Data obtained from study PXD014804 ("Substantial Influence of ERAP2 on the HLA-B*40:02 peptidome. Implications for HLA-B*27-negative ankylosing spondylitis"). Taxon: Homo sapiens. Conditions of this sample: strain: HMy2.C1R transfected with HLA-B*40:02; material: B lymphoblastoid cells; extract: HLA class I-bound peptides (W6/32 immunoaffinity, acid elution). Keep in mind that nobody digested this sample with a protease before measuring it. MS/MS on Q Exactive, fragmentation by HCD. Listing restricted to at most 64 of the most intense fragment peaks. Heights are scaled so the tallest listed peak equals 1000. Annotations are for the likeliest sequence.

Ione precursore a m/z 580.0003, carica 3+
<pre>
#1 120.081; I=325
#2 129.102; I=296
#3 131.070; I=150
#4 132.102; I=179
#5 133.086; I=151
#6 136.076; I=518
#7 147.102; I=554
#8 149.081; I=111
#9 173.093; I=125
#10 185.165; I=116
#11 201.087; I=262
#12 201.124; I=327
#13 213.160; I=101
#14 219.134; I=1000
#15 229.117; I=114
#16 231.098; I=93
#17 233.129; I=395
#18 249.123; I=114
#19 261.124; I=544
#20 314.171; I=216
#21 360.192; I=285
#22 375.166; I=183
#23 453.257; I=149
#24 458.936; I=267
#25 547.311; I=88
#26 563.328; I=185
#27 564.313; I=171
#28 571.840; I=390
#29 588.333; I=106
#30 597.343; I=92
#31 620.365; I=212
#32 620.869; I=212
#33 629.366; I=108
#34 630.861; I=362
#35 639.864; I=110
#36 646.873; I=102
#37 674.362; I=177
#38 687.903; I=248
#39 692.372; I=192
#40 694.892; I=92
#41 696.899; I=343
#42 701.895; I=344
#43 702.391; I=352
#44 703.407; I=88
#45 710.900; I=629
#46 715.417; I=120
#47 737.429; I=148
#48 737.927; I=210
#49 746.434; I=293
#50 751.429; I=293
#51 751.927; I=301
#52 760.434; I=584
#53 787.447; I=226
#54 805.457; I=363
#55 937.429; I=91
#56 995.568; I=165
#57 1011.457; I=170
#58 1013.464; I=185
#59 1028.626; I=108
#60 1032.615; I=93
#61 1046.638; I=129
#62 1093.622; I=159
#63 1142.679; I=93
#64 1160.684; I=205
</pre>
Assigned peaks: 219.134 [y2], 201.087 [b2], 314.171 [b3], 564.313 [b5], 692.372 [b6], 805.457 [b7], 1046.638 [b9], 1160.684 [b10], 629.366 [b11(2+)], 710.900 [b12(2+)], 760.434 [b13(2+)], 201.124 [y2-H2O], 674.362 [b6-H2O], 787.447 [b7-H2O], 1028.626 [b9-H2O], 571.840 [b10-H2O(2+)], 620.365 [b11-H2O(2+)], 701.895 [b12-H2O(2+)], 702.391 [b12-NH3(2+)], 751.429 [b13-H2O(2+)], 751.927 [b13-NH3(2+)], 173.093 [a2], 185.165 [internal VL-CO], 213.160 [internal VL], 233.129 [internal PY-CO], 261.124 [internal PY], 360.192 [internal PYV], 375.166 [internal NPY], 136.076 [Y immonium], 620.869 [b11-H2O(2+) iso1]
Peptide: EALIHQLKINPYVLS (prob. 0.95)
Modifications: none
Calculated monoisotopic mass: 1736.9825 Da
Error: -2.0 ppm
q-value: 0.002
Neutral mass: 1736.979 Da
Order not fixed by the main ion series: E1-A2, I4-H5, K8-I9, L14-S15